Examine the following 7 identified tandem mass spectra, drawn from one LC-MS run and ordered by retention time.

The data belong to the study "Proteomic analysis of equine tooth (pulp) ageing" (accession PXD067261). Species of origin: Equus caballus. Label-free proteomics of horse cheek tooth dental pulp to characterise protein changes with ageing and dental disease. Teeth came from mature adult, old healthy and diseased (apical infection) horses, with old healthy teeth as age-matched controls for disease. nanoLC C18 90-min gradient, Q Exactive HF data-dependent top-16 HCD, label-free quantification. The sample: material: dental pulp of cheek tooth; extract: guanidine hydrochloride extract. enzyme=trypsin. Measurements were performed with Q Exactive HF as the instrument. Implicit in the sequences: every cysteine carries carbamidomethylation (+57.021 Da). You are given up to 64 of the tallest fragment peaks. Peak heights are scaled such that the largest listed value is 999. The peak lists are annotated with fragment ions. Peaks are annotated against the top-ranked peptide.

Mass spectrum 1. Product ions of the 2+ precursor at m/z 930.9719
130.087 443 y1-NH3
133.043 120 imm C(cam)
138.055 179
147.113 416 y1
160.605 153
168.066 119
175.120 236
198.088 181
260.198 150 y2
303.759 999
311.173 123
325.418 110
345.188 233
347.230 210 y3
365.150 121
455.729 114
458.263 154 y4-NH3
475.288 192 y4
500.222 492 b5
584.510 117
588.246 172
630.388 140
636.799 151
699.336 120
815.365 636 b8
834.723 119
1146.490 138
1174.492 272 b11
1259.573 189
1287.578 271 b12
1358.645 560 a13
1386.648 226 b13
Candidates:
1. GNRGDSIDQCALVQSIK	very strong
Modified residues: only the fixed ones

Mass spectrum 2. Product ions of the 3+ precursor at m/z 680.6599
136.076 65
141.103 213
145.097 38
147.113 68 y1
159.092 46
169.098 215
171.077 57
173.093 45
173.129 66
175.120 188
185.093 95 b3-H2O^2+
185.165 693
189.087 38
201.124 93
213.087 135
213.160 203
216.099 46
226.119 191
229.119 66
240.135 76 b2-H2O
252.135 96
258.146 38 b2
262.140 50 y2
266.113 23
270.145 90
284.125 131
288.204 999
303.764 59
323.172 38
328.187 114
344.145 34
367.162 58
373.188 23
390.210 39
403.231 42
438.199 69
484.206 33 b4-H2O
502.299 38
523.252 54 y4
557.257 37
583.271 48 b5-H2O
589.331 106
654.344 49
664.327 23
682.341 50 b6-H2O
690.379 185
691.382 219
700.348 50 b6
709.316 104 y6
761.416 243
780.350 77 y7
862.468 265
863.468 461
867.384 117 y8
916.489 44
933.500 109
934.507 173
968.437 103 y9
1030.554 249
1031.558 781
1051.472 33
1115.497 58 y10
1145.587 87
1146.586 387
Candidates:
1. EKEDVVPQFTSAGENFDK	strong
Modified residues: none
Looks chimeric with: VIDPATATSVDLR (2+), giving y1 = 175.120, b2 = 213.160, y2 = 288.204, b3 = 328.187, y3 = 403.231, y4 = 502.299, y5 = 589.331, y6 = 690.379, y7 = 761.416, y8 = 862.468, y9 = 933.500, y10 = 1030.554, y11 = 1145.587

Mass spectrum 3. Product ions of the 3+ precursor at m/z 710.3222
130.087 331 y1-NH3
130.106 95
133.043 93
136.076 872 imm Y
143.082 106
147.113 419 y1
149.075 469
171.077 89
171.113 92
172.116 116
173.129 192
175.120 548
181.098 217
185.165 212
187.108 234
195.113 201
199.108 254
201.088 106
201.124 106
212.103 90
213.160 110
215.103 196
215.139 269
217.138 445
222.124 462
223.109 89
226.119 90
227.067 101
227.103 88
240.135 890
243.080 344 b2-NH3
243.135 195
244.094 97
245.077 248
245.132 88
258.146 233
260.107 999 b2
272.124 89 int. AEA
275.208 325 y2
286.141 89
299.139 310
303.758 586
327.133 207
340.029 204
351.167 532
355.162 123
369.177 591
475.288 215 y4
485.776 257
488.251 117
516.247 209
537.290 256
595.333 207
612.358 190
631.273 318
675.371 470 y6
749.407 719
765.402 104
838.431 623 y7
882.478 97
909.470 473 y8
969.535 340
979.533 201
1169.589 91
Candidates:
1. MQMLEDEDDLAYAEAEKK	strong
Modified residues: none

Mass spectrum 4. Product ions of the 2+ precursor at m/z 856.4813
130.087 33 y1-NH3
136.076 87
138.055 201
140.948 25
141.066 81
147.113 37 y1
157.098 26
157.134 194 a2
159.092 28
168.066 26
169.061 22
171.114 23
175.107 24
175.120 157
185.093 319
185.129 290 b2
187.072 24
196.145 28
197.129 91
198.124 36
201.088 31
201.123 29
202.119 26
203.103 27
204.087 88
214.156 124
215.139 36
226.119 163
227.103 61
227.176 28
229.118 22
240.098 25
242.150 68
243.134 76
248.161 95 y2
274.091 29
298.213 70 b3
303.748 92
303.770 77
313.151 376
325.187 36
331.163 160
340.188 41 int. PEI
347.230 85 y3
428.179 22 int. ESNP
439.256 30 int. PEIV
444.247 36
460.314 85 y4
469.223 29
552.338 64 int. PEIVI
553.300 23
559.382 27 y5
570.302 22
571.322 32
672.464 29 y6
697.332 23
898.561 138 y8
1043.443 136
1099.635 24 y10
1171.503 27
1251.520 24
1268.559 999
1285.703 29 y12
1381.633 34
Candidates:
1. ALLEGESNPEIVIVTK	very strong
Modified residues: none
Looks chimeric with: TTQIPQWCVEYMR (2+), giving y1 = 175.120, b2 = 203.103, b3 = 331.163, b4 = 444.247, y3 = 469.223, y5 = 697.332, y7 = 1043.443, y8 = 1171.503, y9 = 1268.559, y10 = 1381.633

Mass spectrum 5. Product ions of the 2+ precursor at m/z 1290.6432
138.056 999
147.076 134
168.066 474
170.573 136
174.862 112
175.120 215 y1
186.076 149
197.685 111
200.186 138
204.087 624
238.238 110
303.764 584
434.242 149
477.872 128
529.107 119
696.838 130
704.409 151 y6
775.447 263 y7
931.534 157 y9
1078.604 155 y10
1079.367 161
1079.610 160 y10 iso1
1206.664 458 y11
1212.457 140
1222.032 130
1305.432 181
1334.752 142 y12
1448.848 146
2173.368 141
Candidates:
1. SNDEVDDSAAELKQFGVAPFTIAR	strong
Modified residues: none

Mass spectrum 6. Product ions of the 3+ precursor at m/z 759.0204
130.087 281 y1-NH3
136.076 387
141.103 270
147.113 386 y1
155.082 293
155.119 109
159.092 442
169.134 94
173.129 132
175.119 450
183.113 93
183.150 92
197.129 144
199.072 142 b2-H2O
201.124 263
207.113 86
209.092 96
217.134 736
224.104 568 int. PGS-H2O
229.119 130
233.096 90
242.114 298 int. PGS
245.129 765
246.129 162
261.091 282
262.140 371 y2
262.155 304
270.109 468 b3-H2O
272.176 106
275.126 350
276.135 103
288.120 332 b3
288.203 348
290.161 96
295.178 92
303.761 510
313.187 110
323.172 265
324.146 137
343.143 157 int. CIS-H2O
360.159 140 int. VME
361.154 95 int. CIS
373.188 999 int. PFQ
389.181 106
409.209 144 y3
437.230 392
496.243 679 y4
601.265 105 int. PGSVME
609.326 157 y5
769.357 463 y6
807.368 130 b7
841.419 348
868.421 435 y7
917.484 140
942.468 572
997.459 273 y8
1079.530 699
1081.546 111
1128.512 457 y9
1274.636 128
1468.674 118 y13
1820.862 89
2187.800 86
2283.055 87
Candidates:
1. ESAFPFQPGSVMEVCISFDK	very strong
Modified residues: only the fixed ones

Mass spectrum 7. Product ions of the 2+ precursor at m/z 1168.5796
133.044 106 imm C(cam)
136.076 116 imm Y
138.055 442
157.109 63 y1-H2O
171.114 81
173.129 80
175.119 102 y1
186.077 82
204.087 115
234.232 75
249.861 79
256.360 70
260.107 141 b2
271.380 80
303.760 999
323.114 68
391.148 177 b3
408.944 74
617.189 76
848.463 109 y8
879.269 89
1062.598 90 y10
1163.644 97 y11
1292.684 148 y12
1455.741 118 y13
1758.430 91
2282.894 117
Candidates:
1. VCMVYDLYETLTPVATAYAR	strong
Modified residues: only the fixed ones